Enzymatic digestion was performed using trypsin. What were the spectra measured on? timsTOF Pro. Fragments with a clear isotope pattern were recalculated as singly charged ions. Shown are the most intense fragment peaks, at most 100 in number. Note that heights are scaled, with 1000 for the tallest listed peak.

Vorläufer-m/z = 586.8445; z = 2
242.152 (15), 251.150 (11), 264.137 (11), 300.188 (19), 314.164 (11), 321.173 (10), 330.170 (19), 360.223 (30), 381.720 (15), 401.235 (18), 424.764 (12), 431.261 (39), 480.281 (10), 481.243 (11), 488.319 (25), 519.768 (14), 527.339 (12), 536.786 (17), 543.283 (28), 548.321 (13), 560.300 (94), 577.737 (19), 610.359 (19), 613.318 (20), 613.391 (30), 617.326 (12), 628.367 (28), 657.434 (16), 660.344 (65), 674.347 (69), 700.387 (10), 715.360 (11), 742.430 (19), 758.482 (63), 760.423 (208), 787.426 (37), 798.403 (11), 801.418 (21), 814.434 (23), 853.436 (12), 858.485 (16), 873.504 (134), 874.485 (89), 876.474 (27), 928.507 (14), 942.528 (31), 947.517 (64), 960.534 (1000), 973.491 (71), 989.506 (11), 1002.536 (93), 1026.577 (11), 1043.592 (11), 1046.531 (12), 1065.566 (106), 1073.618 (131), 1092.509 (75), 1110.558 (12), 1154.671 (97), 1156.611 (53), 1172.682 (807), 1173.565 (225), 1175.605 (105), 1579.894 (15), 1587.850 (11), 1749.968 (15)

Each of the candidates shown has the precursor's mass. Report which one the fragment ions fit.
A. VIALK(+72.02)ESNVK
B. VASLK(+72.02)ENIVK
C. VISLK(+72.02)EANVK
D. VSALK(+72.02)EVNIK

Option C: VISLK(+72.02)EANVK. Per candidate, the matched b and y ions number 4 for A, 4 for B, 11 for C and 3 for D.

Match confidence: very likely
Explained peaks:
960.534 → y8
1172.682 → p
760.423 → y6
873.504 → y7
1073.618 → y9
560.300 → y5
431.261 → y4
942.528 → y8-H2O
613.391 → b5
360.223 → y3
543.283 → y5-NH3
742.430 → b6
300.188 → b3
401.235 → internal-SLK(+72.02)
1026.577 → b9